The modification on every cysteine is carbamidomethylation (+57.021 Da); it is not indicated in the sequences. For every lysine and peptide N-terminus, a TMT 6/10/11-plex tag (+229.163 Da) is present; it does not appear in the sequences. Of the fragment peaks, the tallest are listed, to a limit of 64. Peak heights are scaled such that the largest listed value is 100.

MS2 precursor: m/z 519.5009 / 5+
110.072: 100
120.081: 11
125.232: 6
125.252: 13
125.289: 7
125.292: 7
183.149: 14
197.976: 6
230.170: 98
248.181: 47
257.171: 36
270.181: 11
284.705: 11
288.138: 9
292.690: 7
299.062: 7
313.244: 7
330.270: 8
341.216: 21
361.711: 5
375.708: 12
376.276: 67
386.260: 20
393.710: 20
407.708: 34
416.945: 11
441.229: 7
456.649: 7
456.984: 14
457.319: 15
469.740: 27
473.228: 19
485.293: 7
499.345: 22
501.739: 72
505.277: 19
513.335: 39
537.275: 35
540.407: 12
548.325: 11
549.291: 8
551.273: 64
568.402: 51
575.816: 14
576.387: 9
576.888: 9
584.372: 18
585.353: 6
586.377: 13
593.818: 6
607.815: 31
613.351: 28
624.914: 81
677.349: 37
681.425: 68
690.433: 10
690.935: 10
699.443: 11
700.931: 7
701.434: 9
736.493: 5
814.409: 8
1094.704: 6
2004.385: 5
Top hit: M[Oxidation]ATQHMGVLMPIKPAHK - very strong
Modifications: oxidation on M1; Molecular formula: C107[13C]12H200N27[15N]3O27S3; Precursor error: +0.2 ppm; Share of listed intensity explained: 69%; Bond coverage: 13 of 16; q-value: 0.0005; Organism: Gadus morhua; Observed mass: 2592.468 Da
Explained peaks:
376.276: y1
513.335: y2
257.171: y2(2+)
584.372: y3
292.690: y3(2+)
681.425: y4
341.216: y4(2+)
576.387: y6(2+)
624.914: y7(2+)
416.945: y7(3+)
690.433: y8(2+)
549.291: b3
677.349: b4
814.409: b5
407.708: b5(2+)
473.228: b6(2+)
501.739: b7(2+)
551.273: b8(2+)
607.815: b9(2+)
485.293: b3-64
613.351: b4-64
270.181: int. GVL
288.138: int. MGV
568.402: int. PIK
699.443: int. MPIK
736.493: int. PIKPA
110.072: imm(H)
230.170: tag ion
576.888: y6(2+) iso1
690.935: y8(2+) iso1

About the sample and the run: The biological source of the sample is Gadus morhua. Conditions of this sample: material: liver. The protease used was trypsin. Setup: Q Exactive, HCD.